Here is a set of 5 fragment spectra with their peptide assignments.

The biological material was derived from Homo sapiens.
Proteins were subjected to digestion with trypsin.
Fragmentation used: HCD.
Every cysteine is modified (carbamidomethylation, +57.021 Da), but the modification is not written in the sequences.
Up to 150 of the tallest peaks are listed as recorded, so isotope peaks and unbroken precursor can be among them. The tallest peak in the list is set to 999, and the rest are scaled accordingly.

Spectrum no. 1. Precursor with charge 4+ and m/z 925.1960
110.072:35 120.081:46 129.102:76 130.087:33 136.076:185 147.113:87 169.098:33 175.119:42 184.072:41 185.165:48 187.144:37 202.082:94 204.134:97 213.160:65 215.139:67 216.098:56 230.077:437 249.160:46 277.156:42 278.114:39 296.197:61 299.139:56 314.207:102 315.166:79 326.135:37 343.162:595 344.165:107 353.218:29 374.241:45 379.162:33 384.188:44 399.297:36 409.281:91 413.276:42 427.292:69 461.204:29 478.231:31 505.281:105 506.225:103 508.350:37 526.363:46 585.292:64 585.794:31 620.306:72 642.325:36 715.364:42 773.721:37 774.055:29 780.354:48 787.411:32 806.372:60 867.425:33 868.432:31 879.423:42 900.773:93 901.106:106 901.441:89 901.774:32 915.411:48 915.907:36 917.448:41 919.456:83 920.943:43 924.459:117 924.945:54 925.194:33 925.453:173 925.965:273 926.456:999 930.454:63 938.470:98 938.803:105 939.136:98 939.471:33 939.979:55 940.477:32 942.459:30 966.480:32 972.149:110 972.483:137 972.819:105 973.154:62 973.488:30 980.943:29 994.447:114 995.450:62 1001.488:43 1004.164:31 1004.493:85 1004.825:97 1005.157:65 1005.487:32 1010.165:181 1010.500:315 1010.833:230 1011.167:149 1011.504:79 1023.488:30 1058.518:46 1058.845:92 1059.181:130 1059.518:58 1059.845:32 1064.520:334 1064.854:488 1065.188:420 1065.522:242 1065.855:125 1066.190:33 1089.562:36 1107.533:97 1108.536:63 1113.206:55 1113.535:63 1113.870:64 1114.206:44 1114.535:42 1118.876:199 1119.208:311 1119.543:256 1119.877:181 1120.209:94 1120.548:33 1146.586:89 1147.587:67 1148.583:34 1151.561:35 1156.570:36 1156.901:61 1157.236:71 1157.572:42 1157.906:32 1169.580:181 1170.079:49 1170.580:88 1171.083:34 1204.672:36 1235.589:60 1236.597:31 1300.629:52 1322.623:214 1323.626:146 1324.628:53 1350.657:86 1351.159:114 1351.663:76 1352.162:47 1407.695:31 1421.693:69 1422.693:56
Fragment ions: 110.072 Imm-H, 120.081 Imm-F, 129.102 y1-H2O, 130.087 y1-NH3, 136.076 Imm-Y, 147.113 y1, 187.144 int TI-CO, 202.082 a2, 204.134 y2, 215.139 int TI, 216.098 int NT, 230.077 b2, 249.160 int LY-CO, 277.156 int LY, 278.114 int YN, 315.166 a3, 326.135 b3-NH3, 343.162 b3, 344.165 b3 isotope, 374.241 y4, 379.162 int YNT, 478.231 a4, 505.281 y5, 506.225 b4, 620.306 y6, 642.325 y13²⁺, 806.372 y8, 900.773 y25³⁺, 901.106 y25³⁺ isotope, 901.441 y25³⁺ 2nd isotope, 901.774 y25³⁺ 3rd isotope, 919.456 y9, 924.945 parent⁴⁺, 925.194 parent⁴⁺ isotope, 938.470 y26³⁺, 938.803 y26³⁺ isotope, 939.136 y26³⁺ 2nd isotope, 939.471 y26³⁺ 3rd isotope, 939.979 y18²⁺, 940.477 y18²⁺ isotope, 972.149 y27³⁺, 972.483 y27³⁺ isotope, 972.819 y27³⁺ 2nd isotope, 973.154 y27³⁺ 3rd isotope, 1010.165 y28³⁺, 1010.500 y28³⁺ isotope, 1010.833 y28³⁺ 2nd isotope, 1011.167 y28³⁺ 3rd isotope, 1064.520 y29³⁺, 1064.854 y29³⁺ isotope, 1065.188 y29³⁺ 2nd isotope, 1065.522 y29³⁺ 3rd isotope, 1089.562 y11, 1118.876 y30³⁺, 1119.208 y30³⁺ isotope, 1119.543 y30³⁺ 2nd isotope, 1119.877 y30³⁺ 3rd isotope, 1146.586 y12, 1147.587 y12 isotope, 1148.583 y12 2nd isotope, 1156.570 y31³⁺, 1156.901 y31³⁺ isotope, 1157.236 y31³⁺ 2nd isotope, 1157.572 y31³⁺ 3rd isotope, 1169.580 y22²⁺, 1170.079 y22²⁺ isotope, 1170.580 y22²⁺ 2nd isotope, 1171.083 y22²⁺ 3rd isotope, 1350.657 y25²⁺, 1351.159 y25²⁺ isotope, 1351.663 y25²⁺ 2nd isotope, 1352.162 y25²⁺ 3rd isotope
Call: NDLYYNTITNFSEKDRPENVHGGILADDMGLGK as its M+1 isotope (0.90)
Modified residues: none
Monoisotopic mass: 3695.7526 Da
Matched intensity: 60%
Residues whose order the peaks leave open: N1-D2, T9-F11, S12-D15, R16-V20, G23-I24, A26-D27, G30-L31

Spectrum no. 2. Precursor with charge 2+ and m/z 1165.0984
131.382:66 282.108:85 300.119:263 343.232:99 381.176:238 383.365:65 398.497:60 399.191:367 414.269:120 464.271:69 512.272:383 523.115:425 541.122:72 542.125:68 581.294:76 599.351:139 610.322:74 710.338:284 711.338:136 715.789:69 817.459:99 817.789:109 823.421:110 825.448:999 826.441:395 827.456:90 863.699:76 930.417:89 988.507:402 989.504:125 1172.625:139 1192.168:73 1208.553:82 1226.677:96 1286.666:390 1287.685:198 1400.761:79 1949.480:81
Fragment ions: 343.232 y3, 414.269 y4, 599.351 y6, 825.448 y8, 930.417 b8, 988.507 y9, 989.504 y9 isotope, 1172.625 y11, 1286.666 y12
Call: (ac)-DGTVLCELINALYPEGQAPVK (0.90)
Modified residues: acetylation on the N-terminus
Monoisotopic mass: 2328.1671 Da
Matched intensity: 37%
Residues whose order the peaks leave open: D1-L8, A11-L12, P14-E15, G16-Q17, P19-K21

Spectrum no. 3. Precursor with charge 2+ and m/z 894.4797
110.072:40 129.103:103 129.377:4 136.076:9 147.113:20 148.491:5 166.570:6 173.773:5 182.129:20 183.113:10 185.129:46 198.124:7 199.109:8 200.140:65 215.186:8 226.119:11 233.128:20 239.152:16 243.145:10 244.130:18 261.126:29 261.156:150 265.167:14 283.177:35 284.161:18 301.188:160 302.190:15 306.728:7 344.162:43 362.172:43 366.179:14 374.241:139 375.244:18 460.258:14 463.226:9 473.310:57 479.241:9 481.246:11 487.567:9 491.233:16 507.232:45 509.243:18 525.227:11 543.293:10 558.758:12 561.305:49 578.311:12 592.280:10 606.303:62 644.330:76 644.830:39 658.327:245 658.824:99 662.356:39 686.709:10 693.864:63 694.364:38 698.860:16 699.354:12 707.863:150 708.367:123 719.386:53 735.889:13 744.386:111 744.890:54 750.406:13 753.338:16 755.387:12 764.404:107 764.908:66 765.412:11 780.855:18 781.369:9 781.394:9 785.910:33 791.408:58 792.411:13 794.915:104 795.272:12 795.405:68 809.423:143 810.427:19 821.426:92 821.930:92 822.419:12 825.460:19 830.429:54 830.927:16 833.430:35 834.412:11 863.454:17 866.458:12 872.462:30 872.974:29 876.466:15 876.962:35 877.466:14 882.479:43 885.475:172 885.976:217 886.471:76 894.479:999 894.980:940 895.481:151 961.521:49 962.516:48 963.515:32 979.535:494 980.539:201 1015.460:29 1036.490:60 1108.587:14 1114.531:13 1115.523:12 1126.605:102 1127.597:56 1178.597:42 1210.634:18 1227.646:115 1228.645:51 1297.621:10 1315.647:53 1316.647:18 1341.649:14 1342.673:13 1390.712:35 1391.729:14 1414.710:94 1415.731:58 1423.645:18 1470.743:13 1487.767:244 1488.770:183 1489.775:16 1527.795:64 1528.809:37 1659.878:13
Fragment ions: 110.072 Imm-H, 129.103 y1-H2O, 136.076 Imm-Y, 147.113 y1, 182.129 b2-H2O, 183.113 b2-NH3, 199.109 int TP, 200.140 b2, 233.128 int PY-CO, 243.145 y2-H2O, 244.130 y2-NH3, 261.126 int PY, 261.156 y2, 283.177 b3-H2O, 284.161 b3-NH3, 301.188 b3, 302.190 b3 isotope, 344.162 int TPY-H2O, 362.172 int TPY, 374.241 y3, 375.244 y3 isotope, 473.310 y4, 507.232 int PGGTGH, 509.243 int PYTF, 543.293 b5-H2O, 561.305 b5, 658.327 b13²⁺, 658.824 b13²⁺ isotope, 662.356 b6, 698.860 b14-H2O²⁺, 707.863 b14²⁺, 708.367 b14²⁺ isotope, 744.386 y14²⁺, 744.890 y14²⁺ isotope, 764.404 b15²⁺, 764.908 b15²⁺ isotope, 765.412 b15²⁺ 2nd isotope, 785.910 y15-H2O²⁺, 791.408 b7-H2O, 792.411 b7-H2O isotope, 794.915 y15²⁺, 809.423 b7, 810.427 b7 isotope, 821.426 b16²⁺, 821.930 b16²⁺ isotope, 825.460 y8, 830.429 y16²⁺, 830.927 y16²⁺ isotope, 882.479 y9, 885.475 parent-H2O²⁺, 885.976 parent-H2O²⁺ isotope, 886.471 parent-H2O²⁺ 2nd isotope, 894.479 parent²⁺, 894.980 parent²⁺ isotope, 895.481 parent²⁺ 2nd isotope, 961.521 y10-H2O, 962.516 y10-H2O isotope, 963.515 y10-H2O 2nd isotope, 979.535 y10, 980.539 y10 isotope, 1108.587 y11-H2O, 1126.605 y11, 1178.597 b12, 1210.634 y12-NH3, 1227.646 y12, 1228.645 y12 isotope, 1315.647 b13, 1316.647 b13 isotope, 1390.712 y13, 1414.710 b14, 1470.743 y14-NH3, 1487.767 y14, 1488.770 y14 isotope, 1489.775 y14 2nd isotope, 1527.795 b15, 1528.809 b15 isotope
Call: KATPYTFPGGTGHVINK (0.99)
Modified residues: none
Monoisotopic mass: 1786.9366 Da
Matched intensity: 85%
Residues whose order the peaks leave open: G10-G12

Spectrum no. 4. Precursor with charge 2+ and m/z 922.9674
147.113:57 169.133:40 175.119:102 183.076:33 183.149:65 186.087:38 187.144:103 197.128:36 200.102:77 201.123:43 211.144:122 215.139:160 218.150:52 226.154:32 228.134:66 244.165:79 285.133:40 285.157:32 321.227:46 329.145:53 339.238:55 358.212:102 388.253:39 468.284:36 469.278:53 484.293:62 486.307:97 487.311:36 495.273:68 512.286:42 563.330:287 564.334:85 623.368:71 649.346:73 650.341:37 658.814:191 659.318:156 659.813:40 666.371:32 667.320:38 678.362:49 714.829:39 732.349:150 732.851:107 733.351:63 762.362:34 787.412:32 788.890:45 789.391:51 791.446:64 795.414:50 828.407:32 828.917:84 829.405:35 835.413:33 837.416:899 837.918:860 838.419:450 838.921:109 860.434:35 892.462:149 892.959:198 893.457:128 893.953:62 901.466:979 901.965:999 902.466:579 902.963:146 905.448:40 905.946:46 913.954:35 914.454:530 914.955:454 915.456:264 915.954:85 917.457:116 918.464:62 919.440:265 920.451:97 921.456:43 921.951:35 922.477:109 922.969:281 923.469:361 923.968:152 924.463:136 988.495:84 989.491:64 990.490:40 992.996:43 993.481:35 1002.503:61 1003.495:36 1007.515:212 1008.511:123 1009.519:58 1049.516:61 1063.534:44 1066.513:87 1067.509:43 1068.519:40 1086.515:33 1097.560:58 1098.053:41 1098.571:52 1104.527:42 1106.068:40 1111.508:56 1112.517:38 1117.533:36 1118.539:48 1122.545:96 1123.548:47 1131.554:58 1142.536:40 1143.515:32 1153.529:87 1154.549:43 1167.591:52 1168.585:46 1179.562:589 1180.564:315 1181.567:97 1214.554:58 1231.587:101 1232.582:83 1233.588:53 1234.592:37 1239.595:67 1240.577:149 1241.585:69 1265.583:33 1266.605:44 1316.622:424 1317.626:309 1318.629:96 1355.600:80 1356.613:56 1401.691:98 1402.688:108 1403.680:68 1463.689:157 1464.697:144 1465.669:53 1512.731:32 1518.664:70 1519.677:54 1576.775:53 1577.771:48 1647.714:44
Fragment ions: 175.119 y1, 183.149 int PL-CO, 211.144 int PL, 285.133 int FH, 358.212 int PLF, 495.273 int PLFH, 512.286 b4-NH3, 563.330 y4, 564.334 y4 isotope, 649.346 b5-NH3, 658.814 y11²⁺, 659.318 y11²⁺ isotope, 666.371 b5, 667.320 int PLFHGD, 678.362 y5, 732.349 y12²⁺, 732.851 y12²⁺ isotope, 733.351 y12²⁺ 2nd isotope, 788.890 y13²⁺, 789.391 y13²⁺ isotope, 791.446 y6, 828.407 y14-H2O²⁺, 837.416 y14²⁺, 837.918 y14²⁺ isotope, 838.419 y14²⁺ 2nd isotope, 838.921 y14²⁺ 3rd isotope, 913.954 parent-H2O²⁺, 914.454 parent-NH3²⁺, 914.955 parent-NH3²⁺ isotope, 915.456 parent-NH3²⁺ 2nd isotope, 915.954 parent-NH3²⁺ 3rd isotope, 922.969 parent²⁺, 923.469 parent²⁺ isotope, 923.968 parent²⁺ 2nd isotope, 924.463 parent²⁺ 3rd isotope, 1007.515 y8, 1008.511 y8 isotope, 1009.519 y8 2nd isotope, 1104.527 y9-H2O, 1122.545 y9, 1123.548 y9 isotope, 1179.562 y10, 1180.564 y10 isotope, 1181.567 y10 2nd isotope, 1265.583 b11-NH3, 1316.622 y11, 1317.626 y11 isotope, 1318.629 y11 2nd isotope, 1463.689 y12, 1464.697 y12 isotope, 1576.775 y13, 1577.771 y13 isotope
Call: (carb)-KPLFHGDSEIDQLFR (0.98)
Modified residues: carbamylation on the N-terminus
Monoisotopic mass: 1843.9217 Da
Matched intensity: 52%
Residues whose order the peaks leave open: S8-E9, Q12-F14

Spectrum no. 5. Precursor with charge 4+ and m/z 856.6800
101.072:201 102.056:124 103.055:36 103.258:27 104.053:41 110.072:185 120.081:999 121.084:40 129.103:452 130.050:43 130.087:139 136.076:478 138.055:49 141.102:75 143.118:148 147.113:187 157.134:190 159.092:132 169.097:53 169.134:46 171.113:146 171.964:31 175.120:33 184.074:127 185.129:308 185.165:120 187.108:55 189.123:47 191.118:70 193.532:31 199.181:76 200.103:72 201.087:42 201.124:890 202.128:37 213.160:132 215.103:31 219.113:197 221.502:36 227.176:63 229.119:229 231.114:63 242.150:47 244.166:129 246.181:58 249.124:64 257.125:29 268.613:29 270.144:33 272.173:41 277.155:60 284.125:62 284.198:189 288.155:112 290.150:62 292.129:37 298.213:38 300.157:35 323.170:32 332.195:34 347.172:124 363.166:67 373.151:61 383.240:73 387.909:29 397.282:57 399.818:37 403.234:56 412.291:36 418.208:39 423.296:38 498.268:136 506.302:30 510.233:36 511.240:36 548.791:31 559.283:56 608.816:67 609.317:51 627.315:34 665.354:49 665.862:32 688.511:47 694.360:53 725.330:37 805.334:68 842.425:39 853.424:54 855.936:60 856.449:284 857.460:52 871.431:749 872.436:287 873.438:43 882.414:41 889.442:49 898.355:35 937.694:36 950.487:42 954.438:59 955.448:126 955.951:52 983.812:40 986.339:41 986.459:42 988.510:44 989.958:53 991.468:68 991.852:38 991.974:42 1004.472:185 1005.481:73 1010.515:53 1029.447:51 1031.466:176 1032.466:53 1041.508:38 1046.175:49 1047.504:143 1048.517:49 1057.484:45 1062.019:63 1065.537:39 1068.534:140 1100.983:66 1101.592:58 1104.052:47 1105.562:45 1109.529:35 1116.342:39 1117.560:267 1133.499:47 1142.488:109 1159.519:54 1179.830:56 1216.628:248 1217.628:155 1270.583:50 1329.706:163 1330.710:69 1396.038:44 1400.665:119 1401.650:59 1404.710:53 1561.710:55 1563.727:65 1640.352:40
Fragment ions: 101.072 Imm-Q, 102.056 Imm-E, 110.072 Imm-H, 120.081 Imm-F, 121.084 Imm-F isotope, 129.103 y1-H2O, 130.087 y1-NH3, 136.076 Imm-Y, 143.118 int LG-CO, 147.113 y1, 157.134 int AL-CO, 171.113 int LG, 185.129 int AL, 185.165 int LV-CO, 191.118 int AF-CO, 199.181 int LI-CO, 200.103 int AQ, 201.124 a2, 202.128 a2 isotope, 213.160 int LV, 219.113 int AF, 227.176 int LI, 229.119 b2, 242.150 int LQ, 246.181 y2, 257.125 int QQ, 277.155 int YL, 284.198 int ALV, 290.150 int AFA, 292.129 int QY, 298.213 int LIA, 300.157 int LGE, 332.195 int IAF, 347.172 int FAQ, 363.166 int AQY, 383.240 y3, 397.282 int ALVL, 403.234 int IAFA, 412.291 int KALV, 418.208 int AFAQ, 498.268 y4, 510.233 int FAQY, 511.240 int FAQY isotope, 559.283 b10²⁺, 608.816 b11²⁺, 609.317 b11²⁺ isotope, 627.315 y5, 665.354 b12²⁺, 665.862 b12²⁺ isotope, 725.330 int PFEDHV, 805.334 b7, 853.424 y7-H2O, 871.431 y7, 872.436 y7 isotope, 873.438 y7 2nd isotope, 955.448 y15²⁺, 955.951 y15²⁺ isotope, 986.459 b9-H2O, 1004.472 b9, 1005.481 b9 isotope, 1031.466 y8, 1032.466 y8 isotope, 1047.504 y17²⁺, 1065.537 y27³⁺, 1104.052 y18²⁺, 1117.560 b10, 1142.488 y9-NH3, 1159.519 y9, 1216.628 b11, 1217.628 b11 isotope, 1329.706 b12, 1330.710 b12 isotope, 1400.665 y11, 1563.727 y12
Call: DLGEENFKALVLIAFAQYLQQCPFEDHVK as its M+1 isotope (0.90)
Modified residues: only the fixed ones
Monoisotopic mass: 3421.7017 Da
Matched intensity: 72%
Residues whose order the peaks leave open: D1-L2, G3-F7, K8-A9, I13-A14, F15-Q17, L19-Q20, P23-F24